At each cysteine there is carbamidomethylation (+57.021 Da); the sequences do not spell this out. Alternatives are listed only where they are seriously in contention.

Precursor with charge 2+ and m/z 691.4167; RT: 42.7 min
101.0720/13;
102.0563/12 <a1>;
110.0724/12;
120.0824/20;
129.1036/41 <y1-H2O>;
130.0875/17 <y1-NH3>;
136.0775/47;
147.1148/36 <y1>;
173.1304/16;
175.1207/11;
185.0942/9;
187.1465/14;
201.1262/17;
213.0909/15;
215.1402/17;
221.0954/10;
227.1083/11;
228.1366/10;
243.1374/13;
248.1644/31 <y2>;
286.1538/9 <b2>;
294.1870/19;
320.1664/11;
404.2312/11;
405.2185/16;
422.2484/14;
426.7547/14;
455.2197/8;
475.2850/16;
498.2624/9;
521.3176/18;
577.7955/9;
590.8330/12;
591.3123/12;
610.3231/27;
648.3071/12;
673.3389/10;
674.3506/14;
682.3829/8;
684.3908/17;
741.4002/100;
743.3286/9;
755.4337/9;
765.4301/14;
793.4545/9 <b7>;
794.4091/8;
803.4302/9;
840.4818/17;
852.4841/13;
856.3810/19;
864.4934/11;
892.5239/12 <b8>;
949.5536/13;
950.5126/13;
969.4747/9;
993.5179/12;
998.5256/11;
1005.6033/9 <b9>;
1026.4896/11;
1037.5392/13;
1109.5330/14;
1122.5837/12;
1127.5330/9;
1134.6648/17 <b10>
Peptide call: ERPPSLLVIETK
Assignment confidence: strong
Next best: n/a
Calculated mass: 1380.7977 Da
Share of listed intensity explained: 19%
Cleavages seen: 6 of 11
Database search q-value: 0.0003
Source protein: U2 snRNP-associated SURP motif-containing protein (U2SURP, O15042)
Protein's organism: Homo sapiens
Measured neutral mass: 1380.819 Da

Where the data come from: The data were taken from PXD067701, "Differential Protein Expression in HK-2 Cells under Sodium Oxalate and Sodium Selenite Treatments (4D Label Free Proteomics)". Sample organism: Homo sapiens. The sample: strain: HK-2; material: cells. Proteins were digested with trypsin. Precursors were fragmented using HCD; instrument: Q Exactive.